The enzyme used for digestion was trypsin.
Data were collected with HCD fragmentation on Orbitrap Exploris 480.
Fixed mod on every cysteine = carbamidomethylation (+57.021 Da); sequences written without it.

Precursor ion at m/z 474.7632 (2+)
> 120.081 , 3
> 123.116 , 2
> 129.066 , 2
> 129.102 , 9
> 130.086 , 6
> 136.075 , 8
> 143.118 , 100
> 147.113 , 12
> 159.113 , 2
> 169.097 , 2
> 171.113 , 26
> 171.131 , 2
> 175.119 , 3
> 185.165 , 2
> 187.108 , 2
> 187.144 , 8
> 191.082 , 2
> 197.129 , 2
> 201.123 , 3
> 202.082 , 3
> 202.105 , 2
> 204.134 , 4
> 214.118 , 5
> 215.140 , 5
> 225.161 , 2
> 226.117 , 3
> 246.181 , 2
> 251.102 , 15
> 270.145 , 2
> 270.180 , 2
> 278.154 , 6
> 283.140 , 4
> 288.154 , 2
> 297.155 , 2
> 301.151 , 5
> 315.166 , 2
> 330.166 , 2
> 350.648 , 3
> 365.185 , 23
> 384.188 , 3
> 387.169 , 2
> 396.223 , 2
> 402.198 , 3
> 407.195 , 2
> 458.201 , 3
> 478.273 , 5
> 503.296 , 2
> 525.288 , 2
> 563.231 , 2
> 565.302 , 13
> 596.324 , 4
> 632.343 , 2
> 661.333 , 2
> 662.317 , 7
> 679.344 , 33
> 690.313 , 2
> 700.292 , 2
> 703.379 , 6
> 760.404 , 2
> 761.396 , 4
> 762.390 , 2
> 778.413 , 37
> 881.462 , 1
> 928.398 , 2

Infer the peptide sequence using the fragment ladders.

Precursor (2+) at m/z 474.7632: neutral mass 947.512 Da.

Series: y; read from: C-terminus; start: water plus a proton (19.018):
y1 147.113: +128.095 = K
y2 278.154: +131.041 = M
y3 365.185: +87.031 = S
y4 478.273: +113.088 = L/I
y5 565.302: +87.029 = S
y6 679.344: +114.042 = N
y7 778.413: +99.069 = V
From the final y ion to the full peptide (MH+): 170.11 = a gap consistent with A + V, or G + L/I

From a start of one proton (1.007), the b ions read from the N-terminal end:
b2 171.113: +170.106 = a gap consistent with A + V, or G + L/I
b3 270.180: +99.067 = V

Reading, N- to C-terminus: [gap 170.106]VNSLSMK (unresolved stretches are given as masses). Mass does not tell L from I, so L stands for either.

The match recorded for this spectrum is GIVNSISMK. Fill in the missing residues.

The gap of 170.106 is GI, calculated 170.106.
The peptide's calculated mass is 947.511 Da.

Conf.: high
Fragment ions: [(143.118, "a2"), (778.413, "y7"), (679.344, "y6"), (171.113, "b2"), (365.185, "y3"), (565.302, "y5"), (147.113, "y1"), (129.102, "y1-H2O"), (662.317, "y6-NH3"), (278.154, "y2"), (130.086, "y1-NH3"), (478.273, "y4"), (301.151, "int VNS"), (214.118, "int VN"), (283.140, "int VNS-H2O"), (202.082, "int NS"), (201.123, "int SI"), (402.198, "int NSIS"), (661.333, "y6-H2O"), (288.154, "int SIS"), (760.404, "y7-H2O"), (270.180, "b3"), (270.145, "int SIS-H2O")]
Probable co-eluting peptide: GSVAEWAVK/2 at m/z 473.75, with y2 246.181, b4 315.166, y4 503.296, y5 632.343, y6 703.379